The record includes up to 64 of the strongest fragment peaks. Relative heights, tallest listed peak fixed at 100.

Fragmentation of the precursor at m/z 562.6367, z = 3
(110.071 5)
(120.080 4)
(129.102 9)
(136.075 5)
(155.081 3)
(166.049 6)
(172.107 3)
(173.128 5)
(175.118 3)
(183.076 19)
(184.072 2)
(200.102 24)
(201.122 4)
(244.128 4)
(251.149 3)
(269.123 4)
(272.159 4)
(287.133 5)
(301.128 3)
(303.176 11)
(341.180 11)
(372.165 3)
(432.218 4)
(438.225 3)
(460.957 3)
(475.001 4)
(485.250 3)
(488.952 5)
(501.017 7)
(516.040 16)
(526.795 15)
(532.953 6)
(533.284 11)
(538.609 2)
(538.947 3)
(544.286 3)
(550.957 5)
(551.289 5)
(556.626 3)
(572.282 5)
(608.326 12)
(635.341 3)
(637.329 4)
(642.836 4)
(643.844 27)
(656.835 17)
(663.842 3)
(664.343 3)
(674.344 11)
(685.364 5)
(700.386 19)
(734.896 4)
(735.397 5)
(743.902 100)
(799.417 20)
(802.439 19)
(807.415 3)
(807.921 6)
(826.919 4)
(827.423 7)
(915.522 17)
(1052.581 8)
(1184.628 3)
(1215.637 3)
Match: AQSIAYHLKIEEQR (almost certain)
Formula: C74H120N22O23
Calculated mass: 1684.8897 Da
Precursor error: -0.8 ppm
Intensity explained: 67%
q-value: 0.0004
Source protein: SPARC-like protein 1 (SPARCL1, Q14515)
Residues: 374-387
Taxon: Homo sapiens
Identified fragments:
(110.071 5) Imm-H
(120.080 4) none
(129.102 9) none
(136.075 5) Imm-Y
(155.081 3) none
(166.049 6) none
(172.107 3) a2
(173.128 5) int SI-CO
(175.118 3) y1
(183.076 19) b2-NH3
(184.072 2) none
(200.102 24) b2
(201.122 4) int SI
(244.128 4) none
(251.149 3) int HL
(269.123 4) b3-H2O
(272.159 4) int SIA
(287.133 5) b3
(301.128 3) int YH
(303.176 11) y2
(341.180 11) none
(372.165 3) int AYH
(432.218 4) y3
(438.225 3) none
(460.957 3) none
(475.001 4) none
(485.250 3) int IAYH
(488.952 5) none
(501.017 7) none
(516.040 16) none
(526.795 15) y8(2+)
(532.953 6) none
(533.284 11) none
(538.609 2) none
(538.947 3) none
(544.286 3) none
(550.957 5) none
(551.289 5) none
(556.626 3) parent-H2O(3+)
(572.282 5) none
(608.326 12) y9(2+)
(635.341 3) none
(637.329 4) none
(642.836 4) none
(643.844 27) y10(2+)
(656.835 17) none
(663.842 3) none
(664.343 3) none
(674.344 11) y5
(685.364 5) none
(700.386 19) y11(2+)
(734.896 4) y12-H2O(2+)
(735.397 5) y12-H2O(2+) isotope
(743.902 100) y12(2+)
(799.417 20) y13-NH3(2+)
(802.439 19) y6
(807.415 3) none
(807.921 6) none
(826.919 4) none
(827.423 7) none
(915.522 17) y7
(1052.581 8) y8
(1184.628 3) none
(1215.637 3) y9

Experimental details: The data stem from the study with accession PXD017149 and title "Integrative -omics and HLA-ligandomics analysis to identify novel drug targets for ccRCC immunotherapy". The sample under study is from Homo sapiens. Recorded for this sample: material: tumor tissue; clinical group: clear cell renal cell carcinoma; extract: HLA class II peptides (Tü39 and L243 immunoprecipitation). Digestion protocol: none (no protease). The peptide ions were fragmented by HCD; the mass spectrometer was LTQ Orbitrap.